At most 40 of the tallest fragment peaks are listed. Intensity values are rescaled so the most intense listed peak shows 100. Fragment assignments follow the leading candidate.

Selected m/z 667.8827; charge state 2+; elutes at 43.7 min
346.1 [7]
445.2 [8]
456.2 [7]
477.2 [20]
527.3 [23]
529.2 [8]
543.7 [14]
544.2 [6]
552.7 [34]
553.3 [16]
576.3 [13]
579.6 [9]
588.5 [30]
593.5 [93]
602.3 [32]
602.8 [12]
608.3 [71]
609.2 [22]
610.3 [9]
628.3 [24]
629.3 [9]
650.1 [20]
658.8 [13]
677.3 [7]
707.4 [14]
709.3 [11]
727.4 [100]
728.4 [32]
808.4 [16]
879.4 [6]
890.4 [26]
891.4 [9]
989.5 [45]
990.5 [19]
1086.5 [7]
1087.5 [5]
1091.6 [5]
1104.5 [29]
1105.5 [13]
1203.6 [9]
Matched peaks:
y3	346.1
y4	445.2
y5	608.3
y6	707.4
y7	808.4
y8	879.4
b4	456.2
b5	527.3
b6	628.3
b7	727.4
b8	890.4
b9	989.5
b10	1104.5
b10^2	552.7
b11	1203.6
b11^2	602.3
b7-H2O	709.3
b10-H2O	1086.5
parent-H2O^2	658.8
y5 iso1	609.2
b6 iso1	629.3
b7 iso1	728.4
b8 iso1	891.4
b9 iso1	990.5
b10 iso1	1105.5
Leading candidate: VKDLATVYVDVL
Assignment confidence: 99%
Modifications: none; Error: +1.1 ppm; Bond coverage: 8 of 11; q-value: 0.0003; Protein's organism: Homo sapiens

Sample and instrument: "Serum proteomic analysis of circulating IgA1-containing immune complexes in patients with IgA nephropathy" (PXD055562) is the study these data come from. Source organism: Homo sapiens. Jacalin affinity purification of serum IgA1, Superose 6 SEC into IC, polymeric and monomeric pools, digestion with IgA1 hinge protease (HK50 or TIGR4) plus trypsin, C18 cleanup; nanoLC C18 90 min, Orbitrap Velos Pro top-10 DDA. Experimental condition: material: blood serum; extract: monomeric IgA1 fraction. The enzyme used for digestion was trypsin. Recorded on LTQ Orbitrap Velos. Expect fragment mass errors of up to 0.5 m/z.